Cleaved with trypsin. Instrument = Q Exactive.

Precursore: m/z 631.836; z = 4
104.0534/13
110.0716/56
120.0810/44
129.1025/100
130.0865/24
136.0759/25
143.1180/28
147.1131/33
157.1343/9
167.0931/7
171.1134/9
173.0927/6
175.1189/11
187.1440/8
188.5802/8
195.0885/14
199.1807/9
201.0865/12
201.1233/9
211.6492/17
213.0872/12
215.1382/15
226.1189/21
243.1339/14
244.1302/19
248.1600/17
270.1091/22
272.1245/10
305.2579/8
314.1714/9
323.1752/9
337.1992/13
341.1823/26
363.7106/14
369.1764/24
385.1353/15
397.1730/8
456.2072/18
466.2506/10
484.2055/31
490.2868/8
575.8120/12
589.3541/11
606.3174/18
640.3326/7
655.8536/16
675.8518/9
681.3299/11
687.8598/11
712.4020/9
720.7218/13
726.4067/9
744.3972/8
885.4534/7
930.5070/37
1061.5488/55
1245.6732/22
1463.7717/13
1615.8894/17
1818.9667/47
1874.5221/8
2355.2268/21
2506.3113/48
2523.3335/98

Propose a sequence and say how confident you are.
- GLGHTGGTIDKLEAIMGFHVELTK, 0.99

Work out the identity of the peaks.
{"104.05": "imm M", "110.07": "imm H", "120.08": "imm F", "129.10": "y1-H2O", "130.09": "y1-NH3", "143.12": "a2", "147.11": "y1", "171.11": "b2", "248.16": "y2", "314.17": "internal-LEA", "363.71": "y6^2", "490.29": "y4", "575.81": "b12^2", "589.35": "y5", "640.33": "b13^2", "675.85": "b14^2", "681.33": "b8", "687.86": "y12^2", "720.72": "y20^3", "726.41": "y6", "744.40": "y13^2", "930.51": "y8", "1061.55": "y9", "1245.67": "y11", "1463.77": "b15", "1615.89": "y14"}

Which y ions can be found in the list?
y1, y2, y4, y5, y6, y8, y9, y11, y12, y13, y14 and y20.